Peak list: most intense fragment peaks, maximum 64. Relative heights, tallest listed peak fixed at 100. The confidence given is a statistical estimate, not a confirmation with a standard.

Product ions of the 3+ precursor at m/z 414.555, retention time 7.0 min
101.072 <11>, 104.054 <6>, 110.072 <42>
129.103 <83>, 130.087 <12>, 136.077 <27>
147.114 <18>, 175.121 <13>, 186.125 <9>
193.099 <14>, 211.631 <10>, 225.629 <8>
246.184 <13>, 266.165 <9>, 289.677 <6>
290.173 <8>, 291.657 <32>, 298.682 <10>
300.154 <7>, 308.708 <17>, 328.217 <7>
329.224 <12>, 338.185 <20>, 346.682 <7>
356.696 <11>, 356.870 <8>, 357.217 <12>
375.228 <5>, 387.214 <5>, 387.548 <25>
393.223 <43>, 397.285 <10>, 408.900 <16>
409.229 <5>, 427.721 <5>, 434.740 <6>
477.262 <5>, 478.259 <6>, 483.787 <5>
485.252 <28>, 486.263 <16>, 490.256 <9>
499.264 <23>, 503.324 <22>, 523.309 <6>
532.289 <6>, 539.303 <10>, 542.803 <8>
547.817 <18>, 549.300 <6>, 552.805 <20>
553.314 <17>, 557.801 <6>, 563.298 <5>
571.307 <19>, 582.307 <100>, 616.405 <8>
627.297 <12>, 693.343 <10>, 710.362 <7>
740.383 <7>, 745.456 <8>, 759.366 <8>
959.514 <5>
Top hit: M[Oxidation]GAKKQPFYR (99%)
Modified residues: oxidation on M1; Chemical formula: C56H88N16O14S; Calculated monoisotopic mass: 1240.6387 Da; Explained intensity: 36%; Cleavages seen: 7 of 9; Protein: Small ribosomal subunit protein bS16 (rpsP, A0A8S0Y430); Residues: 10-19; Precursor neutral mass: 1240.643 Da; Order not fixed by the main ion series: G2-A3
Interpreted peaks:
y1 175.121
y2 338.185
y3 485.252
y4 582.307
y4++ 291.657
y5 710.362
y7++ 483.787
y9++ 547.817
b5 532.289
y5-NH3 693.343
y9-NH3++ 539.303
b7-NH3 740.383
precursor-CH4SO+++ 393.223
Imm-Q 101.072
Imm-M 104.054
Imm-Y 136.077
Looks chimeric with: HKTMEIKEVK (3+, m/z 414.90): y1 147.114, y2 246.184, b2 266.165, y3 375.228, y4 503.324, y5 616.405, b5 627.297

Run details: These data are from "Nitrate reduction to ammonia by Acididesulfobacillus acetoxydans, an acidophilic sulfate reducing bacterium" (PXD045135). The biological material was derived from Acididesulfobacillus acetoxydans. Conditions of this sample: strain: DSM 29876; material: cells; medium: anoxic basal medium with glycerol and yeast extract; time: mid-exponential phase; treatment: sulfate as electron acceptor (20 mM sulfate). Protease: trypsin. Acquisition details: instrument Orbitrap Exploris 480, fragmentation HCD.